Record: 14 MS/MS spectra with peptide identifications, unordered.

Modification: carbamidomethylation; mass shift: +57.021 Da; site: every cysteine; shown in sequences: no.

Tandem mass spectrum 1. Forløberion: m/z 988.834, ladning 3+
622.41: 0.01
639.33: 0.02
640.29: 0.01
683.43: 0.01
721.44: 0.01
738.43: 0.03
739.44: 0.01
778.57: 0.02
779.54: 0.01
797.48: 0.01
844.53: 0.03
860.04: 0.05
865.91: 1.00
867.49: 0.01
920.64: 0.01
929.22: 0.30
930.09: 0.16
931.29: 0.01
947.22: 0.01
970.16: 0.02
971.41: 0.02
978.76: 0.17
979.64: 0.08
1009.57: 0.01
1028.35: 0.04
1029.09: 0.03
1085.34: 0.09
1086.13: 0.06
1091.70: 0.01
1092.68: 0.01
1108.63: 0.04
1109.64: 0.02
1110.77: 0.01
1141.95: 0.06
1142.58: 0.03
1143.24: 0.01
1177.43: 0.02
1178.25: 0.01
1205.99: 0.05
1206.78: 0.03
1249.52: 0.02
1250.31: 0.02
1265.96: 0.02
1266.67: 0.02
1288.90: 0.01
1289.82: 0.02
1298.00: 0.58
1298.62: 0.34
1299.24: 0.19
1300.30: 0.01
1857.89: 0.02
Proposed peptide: EAGIPSGALNVVPGFGPTAGAAVASHM[+15.9949]DINK (0.90)
Intensity explained: 62%
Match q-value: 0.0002
From protein: Aldehyde dehydrogenase domain-containing protein (KP509_24G037400, A0A8T2RTV5)
Organism: Ceratopteris richardii
Fragment annotation: y19 2+ (929.22), y20 2+ (978.76), y21 2+ (1028.35), y22 2+ (1085.34), y23 2+ (1141.95), y25 2+ (1205.99), y27 2+ (1298.00), y27 3+ (865.91), b12 (1108.63), b12 isotope (1109.64)

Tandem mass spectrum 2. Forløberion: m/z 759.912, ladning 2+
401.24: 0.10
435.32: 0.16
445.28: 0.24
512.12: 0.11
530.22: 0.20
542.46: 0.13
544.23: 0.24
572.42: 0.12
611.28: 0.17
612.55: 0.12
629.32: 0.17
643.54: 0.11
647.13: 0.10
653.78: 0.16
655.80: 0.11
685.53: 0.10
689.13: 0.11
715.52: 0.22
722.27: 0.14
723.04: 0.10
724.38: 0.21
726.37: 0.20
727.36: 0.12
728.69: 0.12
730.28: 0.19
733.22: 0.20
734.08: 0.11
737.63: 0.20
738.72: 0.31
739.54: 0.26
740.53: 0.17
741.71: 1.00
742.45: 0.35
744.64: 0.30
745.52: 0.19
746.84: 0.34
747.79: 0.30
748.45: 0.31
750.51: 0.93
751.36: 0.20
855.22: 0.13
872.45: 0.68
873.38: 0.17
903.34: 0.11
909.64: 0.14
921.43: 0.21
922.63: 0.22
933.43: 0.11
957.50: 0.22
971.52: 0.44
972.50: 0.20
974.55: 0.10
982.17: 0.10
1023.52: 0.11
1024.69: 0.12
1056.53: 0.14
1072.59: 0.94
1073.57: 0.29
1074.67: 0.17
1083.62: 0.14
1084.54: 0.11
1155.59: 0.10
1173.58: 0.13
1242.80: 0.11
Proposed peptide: EFGLTVDNVVVQAK (0.99)
Intensity explained: 37%
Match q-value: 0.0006
From protein: transketolase (KP509_24G032100, A0A8T2RVS4)
Organism: Ceratopteris richardii
Fragment annotation: y4 (445.28), y5 (544.23), y8 (872.45), y9 (971.52), y10 (1072.59), y12 (1242.80), b11 (1173.58), b5-H2O (530.22), b6-H2O (629.32), b9-H2O (957.50), b10-H2O (1056.53), b11-H2O (1155.59), parent-H2O 2+ (750.51), y8 isotope (873.38), y9 isotope (972.50), y10 isotope (1073.57)

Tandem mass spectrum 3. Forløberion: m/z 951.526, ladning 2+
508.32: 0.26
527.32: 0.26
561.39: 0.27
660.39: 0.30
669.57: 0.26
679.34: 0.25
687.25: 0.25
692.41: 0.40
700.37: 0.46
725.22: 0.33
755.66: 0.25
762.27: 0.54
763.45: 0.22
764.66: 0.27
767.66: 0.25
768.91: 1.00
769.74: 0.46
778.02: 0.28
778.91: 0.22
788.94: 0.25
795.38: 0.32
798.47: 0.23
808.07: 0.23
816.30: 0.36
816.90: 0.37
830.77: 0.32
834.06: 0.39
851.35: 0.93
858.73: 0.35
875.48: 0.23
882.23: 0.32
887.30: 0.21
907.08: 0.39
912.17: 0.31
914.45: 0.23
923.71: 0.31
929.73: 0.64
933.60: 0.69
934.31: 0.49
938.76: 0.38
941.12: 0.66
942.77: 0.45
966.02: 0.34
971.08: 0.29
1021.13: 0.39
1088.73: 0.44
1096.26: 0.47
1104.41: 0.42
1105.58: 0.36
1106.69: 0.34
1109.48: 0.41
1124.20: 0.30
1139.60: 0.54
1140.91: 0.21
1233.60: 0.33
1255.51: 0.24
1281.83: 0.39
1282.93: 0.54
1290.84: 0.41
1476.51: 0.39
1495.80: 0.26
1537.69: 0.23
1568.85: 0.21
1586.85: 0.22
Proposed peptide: APTHTIAANAGVEGPVVIGK (0.90)
Intensity explained: 20%
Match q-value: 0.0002
Fragment annotation: y7 (669.57), y8 (798.47), y12 (1139.60), y14 (1281.83), y16 (1495.80), y17 2+ (816.90), b5 (508.32), b7 (692.41), b13 (1233.60), b14 (1290.84), y12-H2O 2+ (561.39), y17-H2O 2+ (808.07), b17-NH3 (1568.85), parent-H2O 2+ (942.77)

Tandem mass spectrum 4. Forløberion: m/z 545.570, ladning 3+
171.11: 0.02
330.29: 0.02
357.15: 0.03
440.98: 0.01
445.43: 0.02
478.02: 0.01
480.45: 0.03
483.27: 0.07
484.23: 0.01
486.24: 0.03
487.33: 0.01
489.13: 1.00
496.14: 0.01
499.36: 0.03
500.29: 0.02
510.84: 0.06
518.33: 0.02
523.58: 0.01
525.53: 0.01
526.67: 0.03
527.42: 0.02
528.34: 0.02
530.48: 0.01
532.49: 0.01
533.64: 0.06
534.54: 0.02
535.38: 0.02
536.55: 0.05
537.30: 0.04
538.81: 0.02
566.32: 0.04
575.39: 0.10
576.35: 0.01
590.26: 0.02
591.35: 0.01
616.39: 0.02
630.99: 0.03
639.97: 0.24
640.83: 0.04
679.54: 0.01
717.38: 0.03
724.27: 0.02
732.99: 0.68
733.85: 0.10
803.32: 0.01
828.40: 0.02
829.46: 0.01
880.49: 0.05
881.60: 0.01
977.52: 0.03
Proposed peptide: GLWEEMDDTHM[+15.9949]VR (0.90); or GLWEEM[+15.9949]DDTHMVR (0.10)
The site of the modification is ambiguous.
Intensity explained: 71%
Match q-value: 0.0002
Fragment annotation (top candidate): y7 2+ (445.43), y8 2+ (510.84), y9 2+ (575.39), y10 2+ (639.97), y11 2+ (732.99), y12 3+ (526.67), b3 (357.15), b4 (486.24), y9-H2O 2+ (566.32), y10-H2O 2+ (630.99), y11 3+ or b8 2+ (489.13), b4 isotope (487.33)

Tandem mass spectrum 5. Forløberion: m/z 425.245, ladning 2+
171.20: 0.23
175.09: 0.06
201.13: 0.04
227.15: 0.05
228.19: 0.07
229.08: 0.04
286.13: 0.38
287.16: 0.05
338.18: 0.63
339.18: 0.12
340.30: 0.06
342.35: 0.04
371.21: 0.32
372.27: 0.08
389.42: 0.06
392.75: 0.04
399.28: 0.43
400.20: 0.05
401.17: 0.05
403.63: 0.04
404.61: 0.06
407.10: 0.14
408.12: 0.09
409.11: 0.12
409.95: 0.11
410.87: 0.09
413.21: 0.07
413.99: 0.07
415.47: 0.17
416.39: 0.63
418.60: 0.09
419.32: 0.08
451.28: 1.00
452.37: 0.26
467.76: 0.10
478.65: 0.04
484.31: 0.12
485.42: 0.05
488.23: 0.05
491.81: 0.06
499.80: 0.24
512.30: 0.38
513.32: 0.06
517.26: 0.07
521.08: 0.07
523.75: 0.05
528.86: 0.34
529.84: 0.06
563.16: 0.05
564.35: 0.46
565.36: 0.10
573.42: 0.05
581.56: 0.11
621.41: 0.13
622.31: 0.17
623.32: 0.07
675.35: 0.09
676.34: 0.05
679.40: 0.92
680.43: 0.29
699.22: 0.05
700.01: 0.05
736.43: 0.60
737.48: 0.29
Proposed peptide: LGDLIYR (0.99)
Intensity explained: 64%
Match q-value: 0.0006
From protein: V-type proton ATPase catalytic subunit A (KP509_37G042600, A0A8T2Q8K7)
Organism: Ceratopteris richardii
Fragment annotation: y1 (175.09), y2 (338.18), y3 (451.28), y4 (564.35), y5 (679.40), y6 (736.43), b2 (171.20), b3 (286.13), b4 (399.28), b5 (512.30), b6 (675.35), a5 (484.31), parent-H2O 2+ (416.39), b4 isotope (400.20), y3 isotope (452.37), b5 isotope (513.32), y4 isotope (565.36), b6 isotope (676.34), y5 isotope (680.43), y6 isotope (737.48)

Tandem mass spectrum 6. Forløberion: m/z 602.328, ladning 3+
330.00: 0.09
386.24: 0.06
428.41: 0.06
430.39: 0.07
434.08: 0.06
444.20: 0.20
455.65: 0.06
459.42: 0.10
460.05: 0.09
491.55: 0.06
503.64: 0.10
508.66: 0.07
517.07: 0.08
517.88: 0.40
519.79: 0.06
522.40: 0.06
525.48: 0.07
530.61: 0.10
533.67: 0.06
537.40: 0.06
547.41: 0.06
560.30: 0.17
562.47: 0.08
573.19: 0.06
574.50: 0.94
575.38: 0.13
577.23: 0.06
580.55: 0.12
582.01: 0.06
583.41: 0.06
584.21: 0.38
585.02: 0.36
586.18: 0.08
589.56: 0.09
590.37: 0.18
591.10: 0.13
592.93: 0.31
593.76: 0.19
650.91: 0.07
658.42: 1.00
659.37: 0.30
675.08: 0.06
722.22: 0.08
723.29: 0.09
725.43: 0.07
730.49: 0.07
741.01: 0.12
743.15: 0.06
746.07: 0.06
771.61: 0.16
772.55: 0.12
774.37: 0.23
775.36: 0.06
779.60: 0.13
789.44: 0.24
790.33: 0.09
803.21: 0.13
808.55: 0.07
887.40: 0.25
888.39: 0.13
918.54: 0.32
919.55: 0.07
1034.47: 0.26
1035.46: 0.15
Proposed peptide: WAM[+15.9949]LGAAGIFIPEALTK (0.90)
Intensity explained: 50%
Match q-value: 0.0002
Fragment annotation: y6 (658.42), y6 2+ (330.00), y7 (771.61), y8 (918.54), y8 2+ (460.05), y11 2+ (580.55), b9 (887.40), b9 2+ (444.20), b10 (1034.47), b10 2+ (517.88), b11 2+ (574.50), b14 2+ (723.29), b15 2+ (779.60), b8 or y15 2+ (774.37), y6 isotope (659.37), b9 isotope (888.39), y8 isotope (919.55), b10 isotope (1035.46)

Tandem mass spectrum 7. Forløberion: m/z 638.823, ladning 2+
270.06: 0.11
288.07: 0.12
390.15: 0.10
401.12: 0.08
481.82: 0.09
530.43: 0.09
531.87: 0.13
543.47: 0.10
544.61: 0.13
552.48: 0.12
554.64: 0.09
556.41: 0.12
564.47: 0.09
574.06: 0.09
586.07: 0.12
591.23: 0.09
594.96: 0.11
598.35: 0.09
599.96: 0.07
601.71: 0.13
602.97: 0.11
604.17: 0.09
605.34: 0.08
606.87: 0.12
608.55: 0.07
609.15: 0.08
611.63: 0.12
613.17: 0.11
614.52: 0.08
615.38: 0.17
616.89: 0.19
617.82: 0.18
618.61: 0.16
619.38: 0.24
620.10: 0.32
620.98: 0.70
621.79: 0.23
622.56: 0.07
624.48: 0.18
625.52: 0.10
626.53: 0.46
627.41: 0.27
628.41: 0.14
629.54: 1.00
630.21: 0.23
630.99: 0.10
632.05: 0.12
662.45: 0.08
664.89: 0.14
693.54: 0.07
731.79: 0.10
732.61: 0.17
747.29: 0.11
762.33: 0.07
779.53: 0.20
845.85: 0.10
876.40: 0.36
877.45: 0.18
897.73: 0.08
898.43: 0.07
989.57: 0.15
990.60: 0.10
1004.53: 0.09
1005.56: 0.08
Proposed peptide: STVIEQSEDLR (0.99)
Intensity explained: 25%
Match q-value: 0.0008
From protein: FAD-binding domain-containing protein (KP509_09G055300, A0A8T2U6Z4)
Organism: Ceratopteris richardii
Fragment annotation: y5 (619.38), y6 (747.29), y7 (876.40), b4 (401.12), b5 (530.43), b3-H2O or y2-H2O (270.06), b3 or y2 (288.07), y8 or b9 (989.57), parent-H2O 2+ (629.54), y7 isotope (877.45)

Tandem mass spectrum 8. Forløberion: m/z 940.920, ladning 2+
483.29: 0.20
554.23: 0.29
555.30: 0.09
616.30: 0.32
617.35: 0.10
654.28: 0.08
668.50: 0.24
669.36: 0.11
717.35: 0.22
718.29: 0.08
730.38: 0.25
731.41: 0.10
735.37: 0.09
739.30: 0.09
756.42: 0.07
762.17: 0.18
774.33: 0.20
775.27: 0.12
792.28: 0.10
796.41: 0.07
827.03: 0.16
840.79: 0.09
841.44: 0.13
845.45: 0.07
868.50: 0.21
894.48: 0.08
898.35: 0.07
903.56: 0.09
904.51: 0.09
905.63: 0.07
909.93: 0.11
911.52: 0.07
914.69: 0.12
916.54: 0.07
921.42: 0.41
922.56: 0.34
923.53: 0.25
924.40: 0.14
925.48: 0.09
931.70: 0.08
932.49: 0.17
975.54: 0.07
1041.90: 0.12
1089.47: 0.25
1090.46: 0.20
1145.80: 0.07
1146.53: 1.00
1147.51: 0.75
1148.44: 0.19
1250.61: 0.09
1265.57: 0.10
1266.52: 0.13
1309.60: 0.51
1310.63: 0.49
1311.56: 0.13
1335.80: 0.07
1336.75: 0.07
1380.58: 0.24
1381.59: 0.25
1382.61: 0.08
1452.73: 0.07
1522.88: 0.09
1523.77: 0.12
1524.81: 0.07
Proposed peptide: SIDGGAAYGFPDNPDDAAK (0.90)
Intensity explained: 59%
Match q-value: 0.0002
From protein: Phospholipase D (KP509_21G083200, A0A8T2SBY7)
Organism: Ceratopteris richardii
Fragment annotation: y6 (616.30), y7 (730.38), y8 (845.45), y10 (1089.47), y11 (1146.53), y12 (1309.60), y13 (1380.58), y17 2+ (840.79), b8 (735.37), b9 (792.28), b13 (1265.57), b6-H2O (483.29), b7-H2O (554.23), b8-H2O (717.35), b9-H2O (774.33), b10-H2O (921.42), a10 (911.52), b7-H2O isotope (555.30), y6 isotope (617.35), y7 isotope (731.41), b9-H2O isotope (775.27), y10 isotope (1090.46), y11 isotope (1147.51), y12 isotope (1310.63), y13 isotope (1381.59)

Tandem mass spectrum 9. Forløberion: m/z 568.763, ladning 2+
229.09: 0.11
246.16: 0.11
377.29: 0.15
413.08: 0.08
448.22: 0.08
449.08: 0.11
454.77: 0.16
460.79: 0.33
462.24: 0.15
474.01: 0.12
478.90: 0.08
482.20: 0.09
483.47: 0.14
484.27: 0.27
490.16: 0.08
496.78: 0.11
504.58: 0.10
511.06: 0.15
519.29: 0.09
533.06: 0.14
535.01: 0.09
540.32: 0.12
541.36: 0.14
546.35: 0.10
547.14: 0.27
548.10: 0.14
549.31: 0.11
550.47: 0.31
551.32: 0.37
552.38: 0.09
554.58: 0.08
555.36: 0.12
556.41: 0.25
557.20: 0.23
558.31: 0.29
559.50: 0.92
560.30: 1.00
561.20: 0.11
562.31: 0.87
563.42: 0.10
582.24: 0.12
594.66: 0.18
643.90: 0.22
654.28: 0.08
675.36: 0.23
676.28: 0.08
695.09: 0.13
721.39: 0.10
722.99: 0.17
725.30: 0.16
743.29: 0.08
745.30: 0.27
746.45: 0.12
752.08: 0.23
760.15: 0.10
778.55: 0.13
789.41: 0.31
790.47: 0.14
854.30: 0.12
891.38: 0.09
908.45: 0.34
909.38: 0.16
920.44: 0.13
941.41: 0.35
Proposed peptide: DTMNINAMAR (0.99)
Intensity explained: 30%
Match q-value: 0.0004
Fragment annotation: y2 (246.16), y3 (377.29), y4 (448.22), y5 (562.31), y6 (675.36), y7 (789.41), y8 (920.44), y8 2+ (460.79), b4 (462.24), b8 (891.38), b7-NH3 (743.29), parent-H2O 2+ (559.50), y5 isotope (563.42), y6 isotope (676.28), y7 isotope (790.47)

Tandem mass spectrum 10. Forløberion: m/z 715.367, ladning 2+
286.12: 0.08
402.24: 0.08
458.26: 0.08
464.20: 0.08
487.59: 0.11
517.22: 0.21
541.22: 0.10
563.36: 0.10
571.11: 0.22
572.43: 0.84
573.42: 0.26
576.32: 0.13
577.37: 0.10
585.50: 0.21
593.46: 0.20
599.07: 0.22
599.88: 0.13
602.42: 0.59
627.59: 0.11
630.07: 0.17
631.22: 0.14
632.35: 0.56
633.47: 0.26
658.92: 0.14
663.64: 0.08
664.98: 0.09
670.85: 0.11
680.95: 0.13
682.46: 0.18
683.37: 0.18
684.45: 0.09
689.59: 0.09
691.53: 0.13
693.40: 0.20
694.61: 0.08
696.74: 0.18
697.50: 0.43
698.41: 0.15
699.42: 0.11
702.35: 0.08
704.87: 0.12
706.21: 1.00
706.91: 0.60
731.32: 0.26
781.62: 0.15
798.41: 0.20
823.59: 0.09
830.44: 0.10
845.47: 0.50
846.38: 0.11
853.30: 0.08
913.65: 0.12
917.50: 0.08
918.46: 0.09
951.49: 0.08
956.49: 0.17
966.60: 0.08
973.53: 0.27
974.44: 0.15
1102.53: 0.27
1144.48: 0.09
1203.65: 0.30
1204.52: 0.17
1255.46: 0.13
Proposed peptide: LLTEQNVDDQVR (0.99)
Intensity explained: 46%
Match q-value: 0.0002
From protein: Importin N-terminal domain-containing protein (KP509_21G087100, A0A8T2SE19)
Organism: Ceratopteris richardii
Fragment annotation: y3 (402.24), y4 (517.22), y5 (632.35), y6 (731.32), y7 (845.47), y8 (973.53), y9 (1102.53), y10 (1203.65), y10 2+ (602.42), y11 2+ (658.92), b5 (585.50), b7 (798.41), b8 (913.65), y8-NH3 (956.49), b6-NH3 (682.46), parent-H2O 2+ (706.21), y5 isotope (633.47), y7 isotope (846.38), y8 isotope (974.44), y10 isotope (1204.52)

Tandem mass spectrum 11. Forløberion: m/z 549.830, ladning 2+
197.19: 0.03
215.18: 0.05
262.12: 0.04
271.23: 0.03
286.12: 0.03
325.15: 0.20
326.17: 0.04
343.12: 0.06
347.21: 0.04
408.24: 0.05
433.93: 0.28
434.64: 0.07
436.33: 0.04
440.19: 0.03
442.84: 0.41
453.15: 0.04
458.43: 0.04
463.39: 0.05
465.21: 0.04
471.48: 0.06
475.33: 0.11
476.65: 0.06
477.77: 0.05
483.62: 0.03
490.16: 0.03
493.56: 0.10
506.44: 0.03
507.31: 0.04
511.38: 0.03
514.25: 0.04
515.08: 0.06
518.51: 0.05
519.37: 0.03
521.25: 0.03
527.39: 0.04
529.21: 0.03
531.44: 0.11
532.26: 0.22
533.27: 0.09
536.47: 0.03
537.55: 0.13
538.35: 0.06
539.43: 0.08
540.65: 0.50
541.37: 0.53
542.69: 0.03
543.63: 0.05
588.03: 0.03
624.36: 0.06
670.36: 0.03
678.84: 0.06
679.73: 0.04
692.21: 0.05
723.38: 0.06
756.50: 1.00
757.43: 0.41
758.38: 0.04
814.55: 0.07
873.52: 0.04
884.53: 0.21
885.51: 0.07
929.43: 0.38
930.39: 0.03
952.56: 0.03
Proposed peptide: ITQPALQLSK (0.99)
Intensity explained: 53%
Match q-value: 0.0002
From protein: Uncharacterized protein (KP509_33G063600, A0A8T2QQI0)
Organism: Ceratopteris richardii
Fragment annotation: y3 (347.21), y4 (475.33), y7 (756.50), y8 (884.53), y8 2+ (442.84), y9 2+ (493.56), b2 (215.18), b3 (343.12), b4 (440.19), b5 (511.38), b6 (624.36), b9 (952.56), y8-H2O 2+ (433.93), b2-H2O (197.19), b3-H2O (325.15), parent-H2O 2+ (540.65), y7 isotope (757.43), y8 isotope (885.51)

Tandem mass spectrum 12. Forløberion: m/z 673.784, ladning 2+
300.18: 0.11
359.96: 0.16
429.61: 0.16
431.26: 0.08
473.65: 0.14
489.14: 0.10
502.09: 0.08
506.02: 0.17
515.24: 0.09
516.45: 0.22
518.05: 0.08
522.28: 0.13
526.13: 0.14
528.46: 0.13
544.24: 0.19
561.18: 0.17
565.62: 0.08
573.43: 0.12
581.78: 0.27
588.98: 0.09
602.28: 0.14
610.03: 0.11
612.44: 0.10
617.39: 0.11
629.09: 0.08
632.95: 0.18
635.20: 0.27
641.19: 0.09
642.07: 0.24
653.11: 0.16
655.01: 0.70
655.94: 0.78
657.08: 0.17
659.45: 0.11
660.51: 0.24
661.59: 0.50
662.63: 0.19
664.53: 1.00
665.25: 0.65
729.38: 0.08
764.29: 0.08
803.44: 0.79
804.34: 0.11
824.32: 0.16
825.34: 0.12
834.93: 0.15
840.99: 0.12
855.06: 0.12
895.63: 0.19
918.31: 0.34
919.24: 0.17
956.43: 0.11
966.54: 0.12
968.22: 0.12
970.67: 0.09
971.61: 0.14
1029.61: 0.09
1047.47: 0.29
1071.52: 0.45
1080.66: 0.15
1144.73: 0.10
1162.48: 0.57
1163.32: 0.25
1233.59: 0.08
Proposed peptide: IADEDPDEADEK (0.99)
Intensity explained: 36%
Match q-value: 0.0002
From protein: Endoplasmin homolog (KP509_32G055000, A0A8T2QTH4)
Organism: Ceratopteris richardii
Fragment annotation: y7 (803.44), y8 (918.31), y9 (1047.47), y10 (1162.48), y10 2+ (581.78), y11 (1233.59), y11 2+ (617.39), b3 (300.18), b5 (544.24), b9 (956.43), b10 (1071.52), parent-H2O 2+ (664.53), y7 isotope (804.34), y8 isotope (919.24), y10 isotope (1163.32)

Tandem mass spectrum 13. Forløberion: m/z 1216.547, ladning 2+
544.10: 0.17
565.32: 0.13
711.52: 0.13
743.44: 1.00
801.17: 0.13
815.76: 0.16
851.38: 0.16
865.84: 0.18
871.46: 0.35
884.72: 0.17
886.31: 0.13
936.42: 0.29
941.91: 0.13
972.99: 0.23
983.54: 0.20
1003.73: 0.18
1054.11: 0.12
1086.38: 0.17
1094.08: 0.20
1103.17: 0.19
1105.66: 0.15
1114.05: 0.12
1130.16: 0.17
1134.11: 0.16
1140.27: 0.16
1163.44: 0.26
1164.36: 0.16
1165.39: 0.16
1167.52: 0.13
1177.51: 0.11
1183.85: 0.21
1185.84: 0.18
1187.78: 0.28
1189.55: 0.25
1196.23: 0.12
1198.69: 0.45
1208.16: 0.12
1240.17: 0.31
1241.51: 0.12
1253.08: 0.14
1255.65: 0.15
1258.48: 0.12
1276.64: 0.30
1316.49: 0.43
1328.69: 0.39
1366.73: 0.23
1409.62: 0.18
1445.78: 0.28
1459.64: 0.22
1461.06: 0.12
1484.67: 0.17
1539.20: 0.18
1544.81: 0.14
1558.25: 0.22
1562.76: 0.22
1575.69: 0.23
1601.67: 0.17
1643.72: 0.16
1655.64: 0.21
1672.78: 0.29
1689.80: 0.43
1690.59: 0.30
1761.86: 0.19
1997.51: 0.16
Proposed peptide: VESVEQWEETENTGAPVQEDR (0.90)
Intensity explained: 27%
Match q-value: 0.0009
From protein: Uncharacterized protein (KP509_34G055000, A0A8T2QK62)
Organism: Ceratopteris richardii
Fragment annotation: y6 (743.44), y8 (871.46), y10 2+ (544.10), y12 (1316.49), y13 (1445.78), b15 (1689.80), b11-H2O (1328.69), b14-NH3 (1601.67), b15-NH3 (1672.78), a10 (1189.55)

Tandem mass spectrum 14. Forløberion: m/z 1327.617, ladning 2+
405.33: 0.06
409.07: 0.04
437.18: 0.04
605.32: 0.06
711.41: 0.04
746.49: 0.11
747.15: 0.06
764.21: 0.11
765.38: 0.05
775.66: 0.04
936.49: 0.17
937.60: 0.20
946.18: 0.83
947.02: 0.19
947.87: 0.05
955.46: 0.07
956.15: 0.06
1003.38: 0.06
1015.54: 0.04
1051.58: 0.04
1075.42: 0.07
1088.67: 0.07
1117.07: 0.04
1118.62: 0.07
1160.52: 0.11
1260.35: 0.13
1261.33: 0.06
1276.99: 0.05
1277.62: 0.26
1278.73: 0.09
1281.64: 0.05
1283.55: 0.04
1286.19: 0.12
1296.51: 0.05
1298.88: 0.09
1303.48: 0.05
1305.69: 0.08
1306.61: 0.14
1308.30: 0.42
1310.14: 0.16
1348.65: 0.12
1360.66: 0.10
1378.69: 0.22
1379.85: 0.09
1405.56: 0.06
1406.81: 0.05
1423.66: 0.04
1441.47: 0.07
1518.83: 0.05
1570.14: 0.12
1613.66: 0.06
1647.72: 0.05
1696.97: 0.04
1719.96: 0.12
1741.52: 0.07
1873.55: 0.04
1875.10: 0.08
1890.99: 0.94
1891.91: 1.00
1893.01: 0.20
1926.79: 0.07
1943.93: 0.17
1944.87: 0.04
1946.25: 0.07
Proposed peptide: MYQGGAGVPPGAYGAPEDGPAPGAGGAGPK (0.90)
Intensity explained: 52%
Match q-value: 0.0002
From protein: Heat shock protein 70 (KP509_17G068300, A0A8T2SX32)
Organism: Ceratopteris richardii
Fragment annotation: y9 (711.41), y12 (936.49), y13 (1051.58), y15 (1277.62), y16 (1348.65), y17 (1405.56), y22 (1890.99), y22 2+ (946.18), b8 (764.21), b11 (1015.54), b14 (1306.61), b21 (1943.93), b8-H2O (746.49), b15-NH3 (1360.66), b21-NH3 (1926.79), y15 isotope (1278.73), y22 isotope (1891.91), b21 isotope (1944.87)

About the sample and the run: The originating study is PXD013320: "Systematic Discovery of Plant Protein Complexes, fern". The sample derives from Ceratopteris richardii. Enzymatic digestion was performed using trypsin. Instrument used: Orbitrap Fusion. Low-resolution MS/MS; allow 0.5 m/z on fragment masses.